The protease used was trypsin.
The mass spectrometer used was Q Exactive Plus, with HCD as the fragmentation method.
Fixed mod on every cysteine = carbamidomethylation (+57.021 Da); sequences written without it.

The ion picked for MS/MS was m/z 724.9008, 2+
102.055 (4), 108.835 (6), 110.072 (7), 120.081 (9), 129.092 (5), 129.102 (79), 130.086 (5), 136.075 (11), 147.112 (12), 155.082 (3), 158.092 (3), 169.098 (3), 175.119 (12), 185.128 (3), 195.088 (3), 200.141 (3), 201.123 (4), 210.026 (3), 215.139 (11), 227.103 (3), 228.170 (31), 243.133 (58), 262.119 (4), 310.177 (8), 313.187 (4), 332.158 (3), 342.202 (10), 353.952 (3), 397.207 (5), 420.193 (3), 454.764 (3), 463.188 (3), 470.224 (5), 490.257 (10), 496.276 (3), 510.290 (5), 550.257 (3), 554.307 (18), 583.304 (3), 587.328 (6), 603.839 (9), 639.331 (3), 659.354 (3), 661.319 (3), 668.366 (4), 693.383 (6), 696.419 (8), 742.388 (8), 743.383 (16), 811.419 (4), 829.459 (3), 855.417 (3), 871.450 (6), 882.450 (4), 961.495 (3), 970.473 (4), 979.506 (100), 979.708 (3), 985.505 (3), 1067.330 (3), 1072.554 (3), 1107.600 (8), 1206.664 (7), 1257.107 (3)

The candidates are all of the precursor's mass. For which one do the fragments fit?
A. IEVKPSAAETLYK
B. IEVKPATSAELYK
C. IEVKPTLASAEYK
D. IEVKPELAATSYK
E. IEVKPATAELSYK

Choice E (IEVKPATAELSYK). Matches (b and y ions) = 12 for A, 13 for B, 12 for C, 13 for D and 16 for E.

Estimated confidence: firm
Peaks accounted for:
* 147.112 = y1
* 310.177 = y2
* 397.207 = y3
* 510.290 = y4
* 639.331 = y5
* 811.419 = y7
* 882.450 = y8
* 979.506 = y9
* 490.257 = y9(2+)
* 1107.600 = y10
* 554.307 = y10(2+)
* 1206.664 = y11
* 603.839 = y11(2+)
* 668.366 = y12(2+)
* 243.133 = b2
* 342.202 = b3
* 129.102 = y1-18
* 130.086 = y1-17
* 961.495 = y9-18
* 659.354 = y12-18(2+)
* 215.139 = a2
* 169.098 = PA internal
* 201.123 = LS internal
* 228.170 = VK internal
* 470.224 = PATAE internal
* 583.304 = PATAEL internal
* 102.055 = immonium E
* 136.075 = immonium Y